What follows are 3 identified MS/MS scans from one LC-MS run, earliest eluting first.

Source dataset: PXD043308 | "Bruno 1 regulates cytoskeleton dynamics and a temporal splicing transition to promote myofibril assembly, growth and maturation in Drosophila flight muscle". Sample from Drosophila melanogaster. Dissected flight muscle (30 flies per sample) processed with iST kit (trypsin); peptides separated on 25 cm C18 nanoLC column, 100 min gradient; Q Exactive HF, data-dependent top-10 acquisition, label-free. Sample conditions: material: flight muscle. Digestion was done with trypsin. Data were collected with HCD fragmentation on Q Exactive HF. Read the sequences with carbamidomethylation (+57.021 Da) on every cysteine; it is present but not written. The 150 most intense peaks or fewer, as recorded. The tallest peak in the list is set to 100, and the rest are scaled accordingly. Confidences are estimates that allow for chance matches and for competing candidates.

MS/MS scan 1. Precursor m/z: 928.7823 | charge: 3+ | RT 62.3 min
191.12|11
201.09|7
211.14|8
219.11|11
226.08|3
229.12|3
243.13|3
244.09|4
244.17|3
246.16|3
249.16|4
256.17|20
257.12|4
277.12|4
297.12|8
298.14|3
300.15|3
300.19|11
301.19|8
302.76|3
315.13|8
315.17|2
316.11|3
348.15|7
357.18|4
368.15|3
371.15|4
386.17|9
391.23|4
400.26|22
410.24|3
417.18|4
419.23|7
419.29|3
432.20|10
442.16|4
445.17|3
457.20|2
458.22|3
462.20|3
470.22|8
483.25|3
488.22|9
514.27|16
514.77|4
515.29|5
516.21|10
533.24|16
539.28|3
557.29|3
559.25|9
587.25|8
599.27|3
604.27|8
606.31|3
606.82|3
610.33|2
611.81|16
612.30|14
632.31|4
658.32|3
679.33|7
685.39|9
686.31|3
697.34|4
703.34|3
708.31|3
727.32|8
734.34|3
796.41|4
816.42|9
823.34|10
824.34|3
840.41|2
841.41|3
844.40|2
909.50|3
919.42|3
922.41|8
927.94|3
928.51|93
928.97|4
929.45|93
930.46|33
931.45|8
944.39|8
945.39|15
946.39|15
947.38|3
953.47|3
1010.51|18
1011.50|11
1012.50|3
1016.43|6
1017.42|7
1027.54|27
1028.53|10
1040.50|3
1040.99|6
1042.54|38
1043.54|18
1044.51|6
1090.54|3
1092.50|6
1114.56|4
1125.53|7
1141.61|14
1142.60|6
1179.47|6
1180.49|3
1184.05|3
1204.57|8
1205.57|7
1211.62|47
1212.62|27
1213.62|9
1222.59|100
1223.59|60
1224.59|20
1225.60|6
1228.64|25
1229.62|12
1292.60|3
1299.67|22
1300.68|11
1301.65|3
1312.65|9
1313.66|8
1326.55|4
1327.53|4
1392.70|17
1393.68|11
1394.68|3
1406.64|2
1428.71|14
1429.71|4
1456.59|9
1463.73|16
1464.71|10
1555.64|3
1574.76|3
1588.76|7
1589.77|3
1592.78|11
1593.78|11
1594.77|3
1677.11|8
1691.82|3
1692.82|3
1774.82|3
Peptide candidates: {"FAENAAVSEATVEAGIPDGHMGLDVGPK selected as M+2": 0.99}
Assigned peaks: 191.12 is a2; 219.11 is b2; 244.17 is y2; 257.12 is int NAA; 297.12 is int AEN-18; 300.15 is int VEA; 301.19 is y3; 315.13 is int AEN; 348.15 is b3; 357.18 is int VEAG; 386.17 is int AENA; 400.26 is y4; 445.17 is b4-17; 462.20 is b4; 515.29 is y5; 516.21 is b5-17; 533.24 is b5; 587.25 is b6-17; 604.27 is b6; 611.81 is y12^2+; 685.39 is y7; 686.31 is b7-17; 703.34 is b7; 816.42 is y8; 919.42 is b9; 953.47 is y9; 1010.51 is y10; 1011.50 is y10 13C; 1040.50 is y21^2+; 1040.99 is y21^2+ 13C; 1125.53 is y11; 1204.57 is y12-18; 1205.57 is y12-18 13C; 1222.59 is y12; 1223.59 is y12 13C; 1224.59 is y12 13C2; 1225.60 is y12 13C3; 1392.70 is y14; 1463.73 is y15; 1574.76 is y16-18; 1592.78 is y16; 1593.78 is y16 13C; 1594.77 is y16 13C2; 1691.82 is y17; 1692.82 is y17 13C

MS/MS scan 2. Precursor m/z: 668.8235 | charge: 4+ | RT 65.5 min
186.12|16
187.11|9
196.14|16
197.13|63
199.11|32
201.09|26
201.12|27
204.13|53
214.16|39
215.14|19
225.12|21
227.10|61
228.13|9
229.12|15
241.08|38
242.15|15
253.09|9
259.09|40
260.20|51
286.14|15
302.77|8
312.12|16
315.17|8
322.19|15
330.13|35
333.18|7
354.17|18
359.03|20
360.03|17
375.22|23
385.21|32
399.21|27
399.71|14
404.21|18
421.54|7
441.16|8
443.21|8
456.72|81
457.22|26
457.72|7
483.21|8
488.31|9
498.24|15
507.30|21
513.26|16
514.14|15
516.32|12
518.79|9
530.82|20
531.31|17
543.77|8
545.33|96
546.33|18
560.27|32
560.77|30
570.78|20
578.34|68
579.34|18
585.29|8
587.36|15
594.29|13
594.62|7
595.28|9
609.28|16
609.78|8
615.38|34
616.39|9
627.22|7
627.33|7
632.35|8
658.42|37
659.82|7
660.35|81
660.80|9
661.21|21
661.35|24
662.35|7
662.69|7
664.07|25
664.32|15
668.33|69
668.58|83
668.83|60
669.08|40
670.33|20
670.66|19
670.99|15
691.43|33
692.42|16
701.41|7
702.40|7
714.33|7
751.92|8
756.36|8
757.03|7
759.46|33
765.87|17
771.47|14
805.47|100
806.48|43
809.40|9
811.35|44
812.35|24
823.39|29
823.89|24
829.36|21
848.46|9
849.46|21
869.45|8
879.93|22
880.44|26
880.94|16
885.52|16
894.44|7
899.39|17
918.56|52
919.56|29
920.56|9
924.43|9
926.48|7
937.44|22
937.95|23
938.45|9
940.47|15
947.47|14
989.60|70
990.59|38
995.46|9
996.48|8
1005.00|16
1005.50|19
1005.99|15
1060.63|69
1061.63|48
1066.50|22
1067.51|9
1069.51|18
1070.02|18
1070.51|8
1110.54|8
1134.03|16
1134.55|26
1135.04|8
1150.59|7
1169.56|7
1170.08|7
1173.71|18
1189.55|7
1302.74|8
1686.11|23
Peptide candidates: {"FRNLEHDLDNLREQVEEEAEGK selected as M+2": 0.99}
Assigned peaks: 186.12 is y2-18; 187.11 is y2-17; 204.13 is y2; 312.12 is int EEA-18; 315.17 is y3-18; 330.13 is int EEA; 333.18 is y3; 399.21 is b6^2+; 399.71 is b6^2+ 13C; 404.21 is y4; 456.72 is b7^2+; 457.22 is b7^2+ 13C; 457.72 is b7^2+ 13C2; 513.26 is b8^2+; 531.31 is b4; 570.78 is b9^2+; 594.29 is b14^3+; 594.62 is b14^3+ 13C; 627.33 is b15^3+; 632.35 is a5; 660.35 is b5; 661.35 is b5 13C; 662.35 is b5 13C2; 664.07 is precursor-17^4+; 664.32 is precursor-17^4+ 13C; 668.33 is precursor^4+; 668.58 is precursor^4+ 13C; 668.83 is precursor^4+ 13C2; 669.08 is precursor^4+ 13C3; 756.36 is b18^3+; 765.87 is y13^2+; 823.39 is y14^2+; 823.89 is y14^2+ 13C; 879.93 is y15^2+; 880.44 is y15^2+ 13C; 880.94 is y15^2+ 13C2; 937.44 is y16^2+; 937.95 is y16^2+ 13C; 938.45 is y16^2+ 13C2; 940.47 is b15^2+; 996.48 is b16-17^2+; 1005.00 is b16^2+; 1005.50 is b16^2+ 13C; 1069.51 is b17^2+; 1070.02 is b17^2+ 13C; 1070.51 is b17^2+ 13C2; 1134.03 is b18^2+; 1169.56 is b19^2+

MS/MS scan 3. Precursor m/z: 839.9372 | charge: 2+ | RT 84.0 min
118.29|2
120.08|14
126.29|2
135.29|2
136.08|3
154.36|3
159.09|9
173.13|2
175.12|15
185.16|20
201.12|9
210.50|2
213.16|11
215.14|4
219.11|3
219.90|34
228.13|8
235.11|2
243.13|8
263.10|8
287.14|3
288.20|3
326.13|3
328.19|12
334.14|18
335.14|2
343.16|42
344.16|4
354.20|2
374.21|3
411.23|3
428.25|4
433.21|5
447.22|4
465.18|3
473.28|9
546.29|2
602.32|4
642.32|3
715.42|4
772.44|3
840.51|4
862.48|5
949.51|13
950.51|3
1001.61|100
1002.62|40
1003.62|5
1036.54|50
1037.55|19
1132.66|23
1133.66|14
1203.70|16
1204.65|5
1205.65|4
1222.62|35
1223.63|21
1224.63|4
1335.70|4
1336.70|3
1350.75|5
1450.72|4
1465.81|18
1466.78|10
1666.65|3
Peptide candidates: {"LNDLWSSFLENALR selected as M+1": 0.99}
Assigned peaks: 120.08 is F immonium; 159.09 is W immonium; 175.12 is y1; 228.13 is b2; 288.20 is y2; 326.13 is b3-17; 343.16 is b3; 344.16 is b3 13C; 473.28 is y4; 602.32 is y5; 642.32 is b5; 715.42 is y6; 862.48 is y7; 949.51 is y8; 950.51 is y8 13C; 1036.54 is y9; 1037.55 is y9 13C; 1222.62 is y10; 1223.63 is y10 13C; 1224.63 is y10 13C2; 1335.70 is y11; 1336.70 is y11 13C; 1450.72 is y12